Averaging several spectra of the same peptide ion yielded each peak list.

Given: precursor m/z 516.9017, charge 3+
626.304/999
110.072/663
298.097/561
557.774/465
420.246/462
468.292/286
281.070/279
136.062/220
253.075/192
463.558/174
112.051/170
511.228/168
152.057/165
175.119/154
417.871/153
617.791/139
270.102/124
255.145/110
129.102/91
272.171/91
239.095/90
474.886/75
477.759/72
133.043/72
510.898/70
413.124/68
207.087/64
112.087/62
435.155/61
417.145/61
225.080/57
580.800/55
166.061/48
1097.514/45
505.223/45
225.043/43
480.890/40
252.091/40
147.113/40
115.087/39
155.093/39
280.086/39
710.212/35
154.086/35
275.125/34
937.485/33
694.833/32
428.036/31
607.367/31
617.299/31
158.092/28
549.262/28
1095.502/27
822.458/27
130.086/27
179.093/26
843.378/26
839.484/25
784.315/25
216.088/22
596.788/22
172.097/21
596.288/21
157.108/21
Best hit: C[Carbamidomethyl]HHC[Carbamidomethyl]DSQRPVPR (confident, 99%)
Formula: C61H97N25O19S2; Share of listed intensity explained: 72%; Source protein: Replication restart protein PriA (priA, P17888); Location: 463-474; Protein's organism: Escherichia coli
Peak identities: y1 at 175.119, y2 at 272.171, y4 at 468.292, y7 at 839.484, y7^2+ at 420.246, y8^2+ at 477.759, y9^2+ at 557.774, y10^2+ at 626.304, y10^3+ at 417.871, y11^2+ at 694.833, y11^3+ at 463.558, b2 at 298.097, b3 at 435.155, b5 at 710.212, y1-H2O at 157.108, y1-NH3 at 158.092, y2-NH3 at 255.145, y5-NH3 at 607.367, y7-NH3 at 822.458, y8-NH3 at 937.485, y9-NH3 at 1097.514, y9-NH3^2+ at 549.262, y10-H2O^2+ at 617.299, y10-NH3^2+ at 617.791, b2-H2O at 280.086, b3-H2O at 417.145, a1 at 133.043, a2 at 270.102, precursor-H2O^3+ at 510.898, precursor-NH3^3+ at 511.228, HH internal at 275.125, HC[Carbamidomethyl]D internal at 413.124, imm(H) at 110.072, imm(R-NH3) at 112.087

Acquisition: Organism of origin: Escherichia coli. The spectra were recorded with HCD fragmentation.